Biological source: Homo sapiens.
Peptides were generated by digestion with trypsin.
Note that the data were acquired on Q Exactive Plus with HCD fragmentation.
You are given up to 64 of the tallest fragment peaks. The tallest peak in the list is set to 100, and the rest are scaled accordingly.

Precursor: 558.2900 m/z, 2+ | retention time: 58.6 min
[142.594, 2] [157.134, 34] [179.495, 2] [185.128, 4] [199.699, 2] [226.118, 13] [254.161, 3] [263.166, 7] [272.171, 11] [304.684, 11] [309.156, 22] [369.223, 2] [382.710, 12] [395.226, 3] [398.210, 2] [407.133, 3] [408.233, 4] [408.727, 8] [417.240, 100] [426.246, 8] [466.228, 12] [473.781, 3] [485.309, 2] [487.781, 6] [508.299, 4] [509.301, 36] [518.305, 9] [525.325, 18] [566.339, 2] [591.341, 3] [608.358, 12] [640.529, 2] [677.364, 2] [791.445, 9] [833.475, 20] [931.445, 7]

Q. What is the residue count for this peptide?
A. 9 residues in total.

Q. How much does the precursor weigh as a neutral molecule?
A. Take the m/z, subtract 1.00728, multiply what remains by 2, and you get 1114.565 Da.

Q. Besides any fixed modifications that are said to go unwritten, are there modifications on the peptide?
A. Yes; phosphorylation on T5.

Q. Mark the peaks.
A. {"157.134": "a2+", "185.128": "b2+", "226.118": "internal PQ", "254.161": "y2-H2O+", "263.166": "y4++", "272.171": "y2+", "304.684": "y5-H3PO4++", "407.133": "internal PQT(+79.97)", "417.240": "y7-H3PO4++", "466.228": "y7++", "473.781": "y8-H3PO4++", "508.299": "y4-NH3+", "509.301": "p-H3PO4++", "525.325": "y4+", "608.358": "y5-H3PO4+", "833.475": "y7-H3PO4+", "931.445": "y7+"}

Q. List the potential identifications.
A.
* ALPQT(+79.97)PRPR 99%

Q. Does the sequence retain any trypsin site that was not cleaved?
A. No, none.

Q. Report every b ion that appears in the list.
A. b2.

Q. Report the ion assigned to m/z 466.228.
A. The signal at m/z 466.228 is annotated y7++: the last 7 residues (PQTPRPR), charge 2+.

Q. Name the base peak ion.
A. Peak m/z 417.240 -> y7-H3PO4++: the last 7 residues (PQTPRPR), charge 2+ after loss of phosphoric acid.